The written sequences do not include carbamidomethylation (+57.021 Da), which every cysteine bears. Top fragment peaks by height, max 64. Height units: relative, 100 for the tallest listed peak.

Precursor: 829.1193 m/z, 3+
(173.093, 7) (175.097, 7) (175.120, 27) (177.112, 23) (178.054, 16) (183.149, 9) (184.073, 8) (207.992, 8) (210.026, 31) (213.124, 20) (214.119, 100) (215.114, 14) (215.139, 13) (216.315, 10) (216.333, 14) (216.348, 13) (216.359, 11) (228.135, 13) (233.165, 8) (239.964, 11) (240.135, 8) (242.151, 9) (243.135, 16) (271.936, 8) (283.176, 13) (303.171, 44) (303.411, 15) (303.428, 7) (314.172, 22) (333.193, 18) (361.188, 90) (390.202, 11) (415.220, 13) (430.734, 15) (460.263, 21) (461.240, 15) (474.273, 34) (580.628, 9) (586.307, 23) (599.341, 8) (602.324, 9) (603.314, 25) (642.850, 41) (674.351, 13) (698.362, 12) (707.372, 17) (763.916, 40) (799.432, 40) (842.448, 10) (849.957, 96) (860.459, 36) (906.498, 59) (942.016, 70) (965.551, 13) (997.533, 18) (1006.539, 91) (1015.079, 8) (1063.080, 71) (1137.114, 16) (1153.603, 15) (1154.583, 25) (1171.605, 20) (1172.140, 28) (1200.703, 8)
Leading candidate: (carb)-VAFLEAITALELPVDTAIDRER (confidence 90%)
Modifications: carbamylation on the N-terminus
Calculated mass: 2484.3224 Da
Matched intensity: 75%
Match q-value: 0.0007
Protein's organism: Candidatus Nitrospira
Observed mass: 2484.336 Da
Stretches of unproven order: P13-D15, T16-D19, R20-E21
Peak annotations: int TA (173.093); y1 (175.120); b2 (214.119); int IT (215.139); int LE (243.135); int LEA (314.172); a3 (333.193); b3 (361.188); int FLE (390.202); int EAIT (415.220); y7^2 (430.734); y3 (460.263); int AFLE (461.240); b4 (474.273); y10^2 (586.307); b5 (603.314); y11^2 (642.850); b6 (674.351); y12-H2O^2 (698.362); y12^2 (707.372); y13^2 (763.916); y14^2 (799.432); y7-H2O (842.448); y15^2 (849.957); y7 (860.459); y16^2 (906.498); y17^2 (942.016); y18-H2O^2 (997.533); y18^2 (1006.539); y19^2 (1063.080); y10-H2O (1153.603); y10-NH3 (1154.583); y10 (1171.605); y21^2 (1172.140)

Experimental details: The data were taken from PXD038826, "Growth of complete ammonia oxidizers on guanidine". Origin (species): Candidatus Nitrospira inopinata. The digestion used trypsin. The instrument in this experiment was Q Exactive HF; ions were fragmented by HCD.